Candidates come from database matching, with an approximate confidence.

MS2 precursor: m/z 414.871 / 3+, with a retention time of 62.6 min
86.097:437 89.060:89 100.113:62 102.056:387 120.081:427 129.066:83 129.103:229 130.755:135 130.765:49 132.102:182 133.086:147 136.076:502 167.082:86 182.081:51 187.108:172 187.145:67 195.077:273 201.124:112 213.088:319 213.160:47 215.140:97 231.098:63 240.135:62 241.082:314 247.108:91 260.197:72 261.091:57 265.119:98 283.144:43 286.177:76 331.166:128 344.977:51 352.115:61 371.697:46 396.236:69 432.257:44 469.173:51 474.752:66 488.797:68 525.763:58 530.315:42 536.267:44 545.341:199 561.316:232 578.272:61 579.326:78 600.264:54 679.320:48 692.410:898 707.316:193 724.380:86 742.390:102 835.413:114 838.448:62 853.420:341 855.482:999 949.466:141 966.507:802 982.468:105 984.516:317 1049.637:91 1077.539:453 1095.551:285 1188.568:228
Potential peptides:
  EEEYFREKL - 0.99
Molecular formula: C56H83N13O19; Theoretical neutral mass: 1241.5928 Da; Matched intensity: 54%; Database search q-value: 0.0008; From protein: DNA mismatch repair protein Msh6 (MSH6, P52701); Species: Homo sapiens
Annotated peaks:
ion	m/z
immonium L/I	86.097
a1	102.056
immonium F	120.081
y1	132.102
immonium Y	136.076
a2	231.098
b2-H2O	241.082
y2	260.197
y4	545.341
internal FREK	561.316
y5	692.410
y6-NH3	838.448
y6	855.482
y7-H2O	966.507
y7	984.516
y8-H2O	1095.551

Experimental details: Taxon: Homo sapiens. Recorded for this sample: material: xenograft tumor from NSG mouse; clinical group: acute myeloid leukemia; extract: MHC class I peptides. Digestion enzyme: none used. MS/MS acquired on Q Exactive HF.